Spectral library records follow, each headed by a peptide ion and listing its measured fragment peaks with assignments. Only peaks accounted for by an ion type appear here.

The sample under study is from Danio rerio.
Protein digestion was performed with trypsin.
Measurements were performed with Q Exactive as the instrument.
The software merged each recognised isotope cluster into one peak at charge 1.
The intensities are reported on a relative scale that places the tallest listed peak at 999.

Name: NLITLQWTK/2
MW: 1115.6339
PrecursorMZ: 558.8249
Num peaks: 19
101.071 103 imm(Q)
129.102 88 y1-H2O
130.086 46 y1-NH3
147.113 91 y1
187.144 231 int(IT-CO)
200.139 999 a2
215.139 117 int(IT)
228.134 311 b2
242.150 42 int(LQ)
248.161 46 y2
341.218 124 b3
343.197 83 int(TLQ)
434.239 176 y3
529.276 42 int(TLQW)
545.268 59 y4-NH3
562.298 69 y4
675.379 96 y5
776.429 416 y6
889.511 344 y7
Reliability: 99%

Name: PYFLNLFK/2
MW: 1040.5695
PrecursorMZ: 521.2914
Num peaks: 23
120.081 719 imm(F)
129.102 265 y1-H2O
130.086 212 y1-NH3
136.076 276 imm(Y)
147.113 289 y1
200.139 58 int(LN-CO)
228.134 168 int(LN)
233.128 999 a2
261.123 390 b2
261.159 82 y4++
283.144 79 int(YF-CO)
294.181 203 y2
311.139 98 int(YF)
341.219 53 int(LNL)
375.202 345 int(FLN)
407.266 80 y3
408.191 128 b3
488.286 94 int(FLNL)
504.285 76 y4-NH3
634.394 145 y5
635.314 51 b5
781.461 563 y6
944.519 435 y7
Reliability: 99%

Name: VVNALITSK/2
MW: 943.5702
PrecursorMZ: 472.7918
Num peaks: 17
129.103 213 y1-H2O
130.087 107 y1-NH3
147.113 240 y1
158.092 66 int(NA-CO)
171.149 999 a2
186.087 84 int(NA)
187.144 439 int(IT-CO)
199.144 350 b2
215.138 58 int(IT)
227.174 43 int(LI)
234.145 126 y2
299.173 275 int(NAL)
335.193 308 y3
448.275 159 y4
561.359 81 y5
632.394 130 y6
746.439 512 y7
Reliability: 99%

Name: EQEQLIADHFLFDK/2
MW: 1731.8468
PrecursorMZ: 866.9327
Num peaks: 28
101.071 162 imm(Q)
102.055 253 a1
110.072 178 imm(H)
120.081 232 imm(F)
129.102 192 y1-H2O
130.086 162 y1-NH3
147.113 326 y1
240.098 992 b2-H2O
241.080 161 b2-NH3
258.109 840 b2
262.140 448 y2
369.140 503 b3-H2O
386.166 195 int(QEQ)
387.149 121 b3
409.208 373 y3
471.199 115 int(ADHF)
497.197 417 b4-H2O
522.293 219 y4
610.276 275 b5-H2O
628.295 174 b5
669.361 221 y5
806.418 407 y6
921.443 230 y7
992.480 999 y8
1105.565 893 y9
1218.654 399 y10
1329.671 135 y11-NH3
1475.745 232 y12
Reliability: 99%